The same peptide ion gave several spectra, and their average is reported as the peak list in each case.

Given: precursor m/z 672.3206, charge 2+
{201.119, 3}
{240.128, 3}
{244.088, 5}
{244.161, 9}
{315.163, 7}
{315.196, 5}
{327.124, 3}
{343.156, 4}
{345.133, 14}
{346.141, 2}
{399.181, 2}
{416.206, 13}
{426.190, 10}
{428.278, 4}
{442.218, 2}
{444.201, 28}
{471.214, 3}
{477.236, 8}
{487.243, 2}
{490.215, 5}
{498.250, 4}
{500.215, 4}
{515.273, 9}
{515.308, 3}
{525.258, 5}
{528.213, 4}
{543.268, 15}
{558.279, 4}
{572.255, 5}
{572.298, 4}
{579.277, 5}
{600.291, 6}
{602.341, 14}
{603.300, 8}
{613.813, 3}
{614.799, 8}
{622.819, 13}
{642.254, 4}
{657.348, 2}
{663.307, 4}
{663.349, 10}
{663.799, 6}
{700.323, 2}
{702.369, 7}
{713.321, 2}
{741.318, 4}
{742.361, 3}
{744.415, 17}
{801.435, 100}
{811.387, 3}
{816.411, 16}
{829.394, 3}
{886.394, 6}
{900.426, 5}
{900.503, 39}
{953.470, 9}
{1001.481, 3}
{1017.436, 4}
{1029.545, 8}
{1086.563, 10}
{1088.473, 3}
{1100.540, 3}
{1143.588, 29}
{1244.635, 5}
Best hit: DAGFHNVIAEDR - 0.99
Matched intensity: 19%
Bond coverage: 8 of 11
Order taken from the database: A9-R12
Explained peaks: 244.088 [b3] | 477.236 [y8^2] | 490.215 [y4] | 500.215 [a5] | 528.213 [b5] | 579.277 [y10^2] | 603.300 [y5] | 614.799 [y11^2] | 642.254 [b6] | 663.307 [parent-H2O^2] | 663.799 [parent-NH3^2] | 702.369 [y6] | 713.321 [a7] | 741.318 [b7] | 816.411 [y7] | 953.470 [y8] | 1100.540 [y9]

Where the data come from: The origin of the sample is Zea mays. Fragmented by CID.